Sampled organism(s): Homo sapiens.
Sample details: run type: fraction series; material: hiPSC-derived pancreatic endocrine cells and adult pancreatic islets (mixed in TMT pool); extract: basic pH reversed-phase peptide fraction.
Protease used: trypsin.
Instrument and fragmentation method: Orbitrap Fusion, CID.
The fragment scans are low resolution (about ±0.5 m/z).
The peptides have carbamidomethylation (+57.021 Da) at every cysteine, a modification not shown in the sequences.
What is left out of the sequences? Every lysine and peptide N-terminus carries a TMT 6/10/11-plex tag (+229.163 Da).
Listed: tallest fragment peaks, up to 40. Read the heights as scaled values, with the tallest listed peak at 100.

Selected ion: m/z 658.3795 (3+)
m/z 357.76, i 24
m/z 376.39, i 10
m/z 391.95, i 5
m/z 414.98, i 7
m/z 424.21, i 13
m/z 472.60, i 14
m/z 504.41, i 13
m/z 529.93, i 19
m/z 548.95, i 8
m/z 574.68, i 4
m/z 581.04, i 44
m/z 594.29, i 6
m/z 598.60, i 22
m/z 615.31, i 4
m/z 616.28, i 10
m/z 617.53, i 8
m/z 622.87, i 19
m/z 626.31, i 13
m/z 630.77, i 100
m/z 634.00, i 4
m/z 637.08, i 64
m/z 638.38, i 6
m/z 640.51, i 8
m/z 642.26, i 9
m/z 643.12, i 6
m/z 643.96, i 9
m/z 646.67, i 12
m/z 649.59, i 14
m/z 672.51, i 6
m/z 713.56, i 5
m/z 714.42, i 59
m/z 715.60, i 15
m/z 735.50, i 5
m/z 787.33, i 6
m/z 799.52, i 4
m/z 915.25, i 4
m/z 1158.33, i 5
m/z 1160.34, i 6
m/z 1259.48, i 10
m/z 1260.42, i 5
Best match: RVM[Oxidation]VDANEVPIQK
Match confidence: very strong, 99%
PTMs: oxidation on M3 | Elemental formula: C80[13C]8H151N21[15N]2O25S | Theoretical neutral mass: 1972.1181 Da | Error: -0.7 ppm | Intensity explained: 48% | Precursor neutral mass: 1972.117 Da | Stretches of unproven order: R1-D5, A6-E8, P10-I11
Interpreted peaks: y1 376.39; b5++ 424.21; y2 504.41; b8++ 581.04; b3-NH3 615.31; b9++ 630.77; b4-H2O 713.56; y4 714.42; y4 iso1 715.60; b11++ 735.50; b12++ 799.52; b9 1259.48; b9 iso1 1260.42